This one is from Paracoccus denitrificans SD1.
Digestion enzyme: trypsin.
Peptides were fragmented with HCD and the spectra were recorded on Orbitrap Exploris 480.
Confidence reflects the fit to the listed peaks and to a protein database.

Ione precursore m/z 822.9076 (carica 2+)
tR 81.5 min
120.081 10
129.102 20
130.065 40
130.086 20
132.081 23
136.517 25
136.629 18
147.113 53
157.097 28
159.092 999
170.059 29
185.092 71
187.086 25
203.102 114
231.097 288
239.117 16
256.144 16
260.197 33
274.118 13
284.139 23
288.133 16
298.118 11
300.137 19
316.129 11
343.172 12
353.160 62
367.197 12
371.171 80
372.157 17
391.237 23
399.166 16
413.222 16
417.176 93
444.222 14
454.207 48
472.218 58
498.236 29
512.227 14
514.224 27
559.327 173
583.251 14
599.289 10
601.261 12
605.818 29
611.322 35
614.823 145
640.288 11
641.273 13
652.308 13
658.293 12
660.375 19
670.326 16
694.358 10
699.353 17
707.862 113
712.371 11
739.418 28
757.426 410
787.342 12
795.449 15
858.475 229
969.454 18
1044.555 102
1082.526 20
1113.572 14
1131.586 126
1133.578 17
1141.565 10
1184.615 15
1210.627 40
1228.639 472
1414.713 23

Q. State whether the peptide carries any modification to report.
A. Modifications to report: none.

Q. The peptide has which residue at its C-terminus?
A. Lysine, symbol K.

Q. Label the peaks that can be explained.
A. 129.102 = y1-H2O; 130.086 = y1-NH3; 147.113 = y1; 157.097 = PS-CO internal; 159.092 = imm W; 185.092 = PS internal; 203.102 = a2; 231.097 = b2; 256.144 = WP-CO internal; 260.197 = y2; 274.118 = SW internal; 284.139 = WP internal; 288.133 = WT internal; 298.118 = EW-H2O internal; 300.137 = PAM internal; 316.129 = EW internal; 353.160 = WPS-H2O internal; 367.197 = PTPA internal; 371.171 = WPS internal; 391.237 = y3; 399.166 = b3-H2O; 413.222 = PAMI internal; 417.176 = b3; 472.218 = PSWT internal; 498.236 = PTPAM internal; 514.224 = b4; 559.327 = y5; 583.251 = b5-H2O; 601.261 = b5; 605.818 = y11-H2O++; 611.322 = PTPAMI internal; 614.823 = y11++; 660.375 = y6; 699.353 = y12-NH3++; 707.862 = y12++; 739.418 = y7-H2O; 757.426 = y7; 787.342 = b6; 858.475 = y8; 1044.555 = y9; 1113.572 = y10-H2O; 1131.586 = y10; 1210.627 = y11-H2O; 1228.639 = y11; 1414.713 = y12

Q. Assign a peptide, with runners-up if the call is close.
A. {"TEWPSWTPTPAMIK": 0.99}

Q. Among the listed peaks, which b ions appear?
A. b2, b3, b4, b5 and b6.